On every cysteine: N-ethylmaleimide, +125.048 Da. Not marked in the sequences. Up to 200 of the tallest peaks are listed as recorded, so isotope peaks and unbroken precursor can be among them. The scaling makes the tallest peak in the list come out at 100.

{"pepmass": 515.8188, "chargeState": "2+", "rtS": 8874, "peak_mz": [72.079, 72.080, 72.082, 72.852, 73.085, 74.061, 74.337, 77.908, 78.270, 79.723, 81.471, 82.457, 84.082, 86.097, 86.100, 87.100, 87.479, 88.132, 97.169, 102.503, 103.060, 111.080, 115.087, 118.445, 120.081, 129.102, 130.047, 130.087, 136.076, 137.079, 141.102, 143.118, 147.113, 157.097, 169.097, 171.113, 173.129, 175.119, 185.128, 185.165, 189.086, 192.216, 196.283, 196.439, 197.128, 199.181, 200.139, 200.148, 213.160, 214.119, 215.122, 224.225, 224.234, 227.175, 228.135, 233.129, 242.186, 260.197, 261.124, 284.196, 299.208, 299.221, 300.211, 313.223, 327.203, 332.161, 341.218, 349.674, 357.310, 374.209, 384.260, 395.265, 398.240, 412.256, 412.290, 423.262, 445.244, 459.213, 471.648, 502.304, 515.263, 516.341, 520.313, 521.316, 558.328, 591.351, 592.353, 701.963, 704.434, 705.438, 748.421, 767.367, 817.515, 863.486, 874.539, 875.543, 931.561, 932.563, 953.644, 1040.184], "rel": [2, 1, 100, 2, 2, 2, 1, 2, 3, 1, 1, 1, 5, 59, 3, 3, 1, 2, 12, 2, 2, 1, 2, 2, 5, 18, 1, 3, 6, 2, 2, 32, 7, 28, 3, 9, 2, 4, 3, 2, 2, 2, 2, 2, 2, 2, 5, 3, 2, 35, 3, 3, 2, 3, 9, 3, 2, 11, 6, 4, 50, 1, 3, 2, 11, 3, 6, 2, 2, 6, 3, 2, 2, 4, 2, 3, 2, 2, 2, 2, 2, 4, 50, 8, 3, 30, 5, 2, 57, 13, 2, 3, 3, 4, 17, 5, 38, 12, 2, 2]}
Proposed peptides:
#1 VGGILAPYLK 0.99
Modified residues: none
Elemental formula: C50H83N11O12
Calculated mass: 1029.6223 Da
Precursor error: +0.8 ppm
Explained intensity: 84%
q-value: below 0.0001
Protein: Organic cation transporter protein (Orct, Q9VCA2)
Protein positions: 466-475
Taxon: Drosophila melanogaster
Precursor neutral mass: 1029.623 Da
Order not fixed by the main ion series: none
Identified fragments: V immonium = 72.082, L/I immonium = 86.097, y6 = 704.434, y4 = 520.313, a4 = 299.208, y9 = 931.561, b3 = 214.119, GI-28 internal = 143.118, y5 = 591.351, b2 = 157.097, a2 = 129.102, y8 = 874.539, y6 13C = 705.438, y9 13C = 932.563, b4 = 327.203, y2 = 260.197, GI internal = 171.113, GGI internal = 228.135, y4 13C = 521.316, y1 = 147.113, Y immonium = 136.076, GGIL internal = 341.218, PY internal = 261.124, PYL internal = 374.209, y8 13C = 875.543, K-17 immonium = 84.082, y5 13C = 592.353, GIL internal = 284.196, AP internal = 169.097, a4 13C = 300.211, y1-17 = 130.087, L/I immonium 13C = 87.100, PY-28 internal = 233.129, y7 = 817.515, APY internal = 332.161, y3 = 423.262, b3 13C = 215.122, LA internal = 185.128, IL internal = 227.175, V immonium 13C = 73.085, LAPY internal = 445.244, ILAP internal = 395.265, AP-28 internal = 141.102, IL-28 internal = 199.181, y4-18 = 502.304, y2-18 = 242.186, Y immonium 13C = 137.079

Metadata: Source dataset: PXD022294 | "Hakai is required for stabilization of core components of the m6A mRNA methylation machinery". Sampled organism(s): Drosophila melanogaster. Conditions of this sample: strain: S2R+; material: cells; genotype: control knockdown (lacZ dsRNA). Proteolysis: trypsin. Tandem mass spectra were obtained on Q Exactive Plus by means of HCD fragmentation.